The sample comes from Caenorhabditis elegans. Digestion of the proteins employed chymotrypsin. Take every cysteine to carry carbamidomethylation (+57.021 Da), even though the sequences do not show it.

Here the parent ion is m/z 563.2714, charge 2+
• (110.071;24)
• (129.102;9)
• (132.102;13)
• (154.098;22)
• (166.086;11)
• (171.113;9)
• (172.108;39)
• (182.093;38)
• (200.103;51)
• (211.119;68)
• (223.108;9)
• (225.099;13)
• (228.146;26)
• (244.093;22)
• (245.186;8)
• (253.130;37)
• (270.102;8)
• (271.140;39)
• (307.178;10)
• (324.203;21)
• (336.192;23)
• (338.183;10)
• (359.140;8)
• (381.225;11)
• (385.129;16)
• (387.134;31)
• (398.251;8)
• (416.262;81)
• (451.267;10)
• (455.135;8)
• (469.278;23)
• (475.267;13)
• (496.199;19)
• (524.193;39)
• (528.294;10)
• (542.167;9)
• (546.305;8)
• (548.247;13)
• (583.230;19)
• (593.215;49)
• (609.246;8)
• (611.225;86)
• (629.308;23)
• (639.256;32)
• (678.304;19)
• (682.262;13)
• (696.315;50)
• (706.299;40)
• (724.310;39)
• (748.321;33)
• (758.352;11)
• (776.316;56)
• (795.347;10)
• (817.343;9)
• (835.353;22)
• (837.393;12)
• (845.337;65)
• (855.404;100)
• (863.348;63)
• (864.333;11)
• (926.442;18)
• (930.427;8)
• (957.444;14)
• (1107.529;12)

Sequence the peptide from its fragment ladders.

The neutral mass is 1124.528 Da for the 2+ precursor at m/z 563.2714.

y series, C-terminal end first, starting from the mass of water plus a proton (19.018):
y1 132.102: +113.084 = L/I
y2 245.186: +113.084 = L/I
y4 469.278: +224.092 = maybe H + S; order not shown
y5 629.308: +160.030 = C(+57.02)
y6 758.352: +129.044 = E
y7 855.404: +97.052 = P
y8 926.442: +71.038 = A
Interval from the last y ion to the full peptide (MH+): 199.09 = maybe A + Q; order not shown

b series, read from the N-terminus, starting from a proton (1.007):
b2 200.103: +199.096 = maybe A + Q; order not shown
b3 271.140: +71.037 = A

Combined: [gap 199.096]APEC[gap 224.092]LL. These steps give only the mass of each gap. L = Leu or Ile.

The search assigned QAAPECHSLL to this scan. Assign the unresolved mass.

199.096 Da is QA, whose residues add up to 199.096.
224.092 Da is HS, whose residues add up to 224.091.
Whole peptide: calculated 1124.528 Da, measured 1124.528.

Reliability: 99%
Assigned peaks:
- 110.07: Imm-H
- 132.10: y1
- 172.11: a2
- 182.09: b2-H2O
- 200.10: b2
- 245.19: y2
- 253.13: b3-H2O
- 271.14: b3
- 338.18: internal HSL
- 385.13: internal CHS
- 387.13: internal PEC
- 451.27: y4-H2O
- 469.28: y4
- 524.19: internal PECH
- 611.23: internal PECHS
- 629.31: y5
- 639.26: b6-H2O
- 724.31: internal PECHSL
- 758.35: y6
- 776.32: b7-H2O
- 837.39: y7-H2O
- 855.40: y7
- 863.35: b8-H2O
- 864.33: b8-NH3
- 926.44: y8